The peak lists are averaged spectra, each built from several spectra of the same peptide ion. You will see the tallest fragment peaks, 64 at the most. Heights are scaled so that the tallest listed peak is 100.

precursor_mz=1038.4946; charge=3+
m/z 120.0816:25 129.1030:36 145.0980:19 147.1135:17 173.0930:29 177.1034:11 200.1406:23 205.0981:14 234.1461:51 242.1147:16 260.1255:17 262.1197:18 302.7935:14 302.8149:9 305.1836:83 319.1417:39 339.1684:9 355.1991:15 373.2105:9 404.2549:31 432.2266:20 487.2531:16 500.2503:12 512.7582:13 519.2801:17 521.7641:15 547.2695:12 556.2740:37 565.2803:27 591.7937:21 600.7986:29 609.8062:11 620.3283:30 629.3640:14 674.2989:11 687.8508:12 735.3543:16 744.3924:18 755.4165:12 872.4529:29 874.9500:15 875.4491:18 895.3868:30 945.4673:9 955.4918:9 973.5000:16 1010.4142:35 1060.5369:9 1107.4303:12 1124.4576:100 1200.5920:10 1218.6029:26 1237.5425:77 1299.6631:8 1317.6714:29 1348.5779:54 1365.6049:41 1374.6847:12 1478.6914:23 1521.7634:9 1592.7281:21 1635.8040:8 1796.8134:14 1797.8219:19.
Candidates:
1. TASLKQDGATSSAVGFNIQLNDC(+57.02)DTDVASK (confidence 99%)
Elemental formula: C128H209N37O51S; Calculated mass: 3112.4619 Da; Intensity explained: 88%
Interpreted peaks: 120.0816 (F immonium), 129.1030 (y1-H2O+), 145.0980 (a2+), 147.1135 (y1+), 173.0930 (b2+), 177.1034 (internal-GF-CO), 205.0981 (internal-GF), 234.1461 (y2+), 242.1147 (b3-H2O+), 260.1255 (b3+), 262.1197 (internal-FN), 305.1836 (y3+), 319.1417 (internal-GFN), 355.1991 (b4-H2O+), 373.2105 (b4+), 404.2549 (y4+), 432.2266 (internal-GFNI), 487.2531 (b10++), 519.2801 (y5+), 521.7641 (b11-H2O++), 565.2803 (b12-H2O++), 600.7986 (b13-H2O++), 609.8062 (b13++), 620.3283 (y6+), 629.3640 (b6+), 674.2989 (y12-H2O++), 687.8508 (b15++), 735.3543 (y7+), 744.3924 (b7+), 872.4529 (b9+), 874.9500 (b18++), 875.4491 (b18++ isotope), 895.3868 (y8+), 955.4918 (b10-H2O+), 973.5000 (b10+), 1010.4142 (y9+), 1060.5369 (b11+), 1107.4303 (y10-NH3+), 1124.4576 (y10+), 1200.5920 (b13-H2O+), 1218.6029 (b13+), 1237.5425 (y11+), 1299.6631 (b14-H2O+), 1317.6714 (b14+), 1348.5779 (y12-NH3+), 1365.6049 (y12+), 1374.6847 (b15+), 1478.6914 (y13+), 1521.7634 (b16+), 1592.7281 (y14+), 1635.8040 (b17+), 1796.8134 (y16+), 1797.8219 (y16+ isotope)

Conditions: This sample is of Escherichia coli origin. Note that fragmentation was by HCD.